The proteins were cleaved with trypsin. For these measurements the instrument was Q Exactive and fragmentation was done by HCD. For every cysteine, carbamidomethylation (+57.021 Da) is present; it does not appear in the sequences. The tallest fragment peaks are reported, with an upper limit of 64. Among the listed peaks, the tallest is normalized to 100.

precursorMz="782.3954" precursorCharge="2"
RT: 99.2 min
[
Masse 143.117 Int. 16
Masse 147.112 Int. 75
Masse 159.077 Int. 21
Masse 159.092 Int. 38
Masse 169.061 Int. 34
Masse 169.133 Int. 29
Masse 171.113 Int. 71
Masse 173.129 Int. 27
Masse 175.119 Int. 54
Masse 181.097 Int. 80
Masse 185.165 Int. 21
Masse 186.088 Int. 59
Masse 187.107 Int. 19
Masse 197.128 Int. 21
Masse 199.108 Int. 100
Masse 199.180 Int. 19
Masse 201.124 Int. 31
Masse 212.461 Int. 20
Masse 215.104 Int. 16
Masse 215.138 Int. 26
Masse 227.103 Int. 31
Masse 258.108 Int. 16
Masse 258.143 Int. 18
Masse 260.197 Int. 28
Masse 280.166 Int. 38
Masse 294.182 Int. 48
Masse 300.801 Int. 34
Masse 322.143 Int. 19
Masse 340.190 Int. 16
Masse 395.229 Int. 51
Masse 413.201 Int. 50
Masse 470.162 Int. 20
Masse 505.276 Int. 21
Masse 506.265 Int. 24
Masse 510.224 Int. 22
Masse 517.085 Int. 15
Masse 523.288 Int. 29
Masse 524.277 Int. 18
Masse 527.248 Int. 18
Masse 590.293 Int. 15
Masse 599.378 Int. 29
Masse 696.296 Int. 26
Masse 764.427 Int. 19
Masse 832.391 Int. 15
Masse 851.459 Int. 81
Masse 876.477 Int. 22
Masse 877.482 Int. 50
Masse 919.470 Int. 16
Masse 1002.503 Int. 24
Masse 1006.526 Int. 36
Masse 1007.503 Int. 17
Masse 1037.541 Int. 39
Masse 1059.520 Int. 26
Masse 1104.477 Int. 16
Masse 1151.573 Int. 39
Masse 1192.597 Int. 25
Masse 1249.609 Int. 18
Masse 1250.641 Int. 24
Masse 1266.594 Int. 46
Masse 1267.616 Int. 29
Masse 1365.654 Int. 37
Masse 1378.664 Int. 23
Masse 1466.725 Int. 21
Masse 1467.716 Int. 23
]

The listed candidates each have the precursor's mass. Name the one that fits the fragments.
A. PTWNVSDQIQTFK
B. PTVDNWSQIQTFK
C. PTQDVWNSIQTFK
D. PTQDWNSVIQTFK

B, which is PTVDNWSQIQTFK. Looking at matched b and y ions, we get 9 for A, 14 for B, 7 for C and 7 for D.

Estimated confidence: 0.99
Peak identities:
m/z 147.112: y1
m/z 159.092: imm W
m/z 171.113: a2
m/z 173.129: internal TV-CO
m/z 181.097: b2-H2O
m/z 187.107: internal VD-CO
m/z 199.108: b2
m/z 201.124: internal TV
m/z 215.104: internal VD
m/z 280.166: b3-H2O
m/z 294.182: y2
m/z 395.229: y3
m/z 413.201: b4
m/z 505.276: y4-H2O
m/z 506.265: y4-NH3
m/z 510.224: b5-NH3
m/z 523.288: y4
m/z 527.248: b5
m/z 696.296: b6-NH3
m/z 764.427: y6
m/z 851.459: y7
m/z 1037.541: y8
m/z 1151.573: y9
m/z 1266.594: y10
m/z 1365.654: y11
m/z 1466.725: y12
m/z 1467.716: y12 isotope